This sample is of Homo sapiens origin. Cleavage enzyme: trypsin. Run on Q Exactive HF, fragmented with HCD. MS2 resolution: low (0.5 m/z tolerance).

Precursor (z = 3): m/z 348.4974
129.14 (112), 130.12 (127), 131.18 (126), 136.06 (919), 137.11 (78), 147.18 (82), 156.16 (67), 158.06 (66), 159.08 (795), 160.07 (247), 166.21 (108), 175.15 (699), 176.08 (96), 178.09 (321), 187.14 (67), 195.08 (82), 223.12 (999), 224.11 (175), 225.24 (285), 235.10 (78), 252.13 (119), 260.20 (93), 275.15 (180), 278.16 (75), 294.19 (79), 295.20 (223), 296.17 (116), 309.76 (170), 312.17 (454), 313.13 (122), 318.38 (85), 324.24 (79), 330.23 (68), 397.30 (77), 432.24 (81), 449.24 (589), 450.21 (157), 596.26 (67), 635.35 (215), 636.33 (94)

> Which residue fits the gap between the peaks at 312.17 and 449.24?
The residue mass of histidine (H) is 137.06, which matches the gap of 137.07.

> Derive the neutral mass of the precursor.
Subtract 1.00728 from the m/z and multiply the result by 3: 1042.470 Da.

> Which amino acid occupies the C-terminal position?
Arginine, written R.

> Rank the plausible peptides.
SYGTWHHR
ID confidence: 0.98

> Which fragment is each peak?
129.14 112 unknown
130.12 127 unknown
131.18 126 unknown
136.06 919 immonium Y
137.11 78 unknown
147.18 82 unknown
156.16 67 unknown
158.06 66 y1-NH3
159.08 795 immonium W
160.07 247 unknown
166.21 108 unknown
175.15 699 y1
176.08 96 unknown
178.09 321 unknown
187.14 67 unknown
195.08 82 unknown
223.12 999 a2
224.11 175 unknown
225.24 285 y3++
235.10 78 unknown
252.13 119 unknown
260.20 93 unknown
275.15 180 unknown
278.16 75 unknown
294.19 79 y2-H2O
295.20 223 y2-NH3
296.17 116 unknown
309.76 170 unknown
312.17 454 y2
313.13 122 unknown
318.38 85 y4++
324.24 79 unknown
330.23 68 unknown
397.30 77 y6++
432.24 81 y3-NH3
449.24 589 y3
450.21 157 y3 isotope
596.26 67 unknown
635.35 215 y4
636.33 94 y4 isotope

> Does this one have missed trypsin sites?
Missed cleavages: none.

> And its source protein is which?
Geranylgeranyl transferase type-2 subunit alpha (RABGGTA, Q92696), residues 106 to 113.

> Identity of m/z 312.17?
At m/z 312.17: y2, corresponding to the last 2 residues (HR), charge 1+.